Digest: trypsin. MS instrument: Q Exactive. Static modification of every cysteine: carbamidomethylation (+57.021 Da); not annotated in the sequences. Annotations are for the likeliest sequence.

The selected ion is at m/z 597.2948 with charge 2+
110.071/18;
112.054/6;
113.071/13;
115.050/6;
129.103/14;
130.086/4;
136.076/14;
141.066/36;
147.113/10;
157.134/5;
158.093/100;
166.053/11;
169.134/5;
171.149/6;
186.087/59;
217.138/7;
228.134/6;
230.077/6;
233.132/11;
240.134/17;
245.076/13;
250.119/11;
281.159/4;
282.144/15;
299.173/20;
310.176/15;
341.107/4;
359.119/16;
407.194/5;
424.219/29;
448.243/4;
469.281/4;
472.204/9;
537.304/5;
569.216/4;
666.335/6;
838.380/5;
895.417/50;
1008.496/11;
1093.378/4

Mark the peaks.
y1 +K 147.113
y2 +Y 310.176
y3 +N 424.219
y4 +I 537.304
y8 895.417
y9 +L 1008.496
b2 +NA 186.087
b3 +L 299.173
y1-H2O 129.103
y1-NH3 130.086
y3-NH3 407.194
b3-H2O 281.159
b3-NH3 282.144
a2 158.093
int GG 115.050
int IN 228.134
int GGD 230.077
int DE 245.076
int GGDE 359.119
int DEIN 472.204
immonium Y 136.076

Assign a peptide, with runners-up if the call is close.
NALGGDEINYK (99%)

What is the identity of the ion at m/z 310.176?
m/z 310.176 is assigned as y2, that is, the last 2 residues (YK), charge 1+.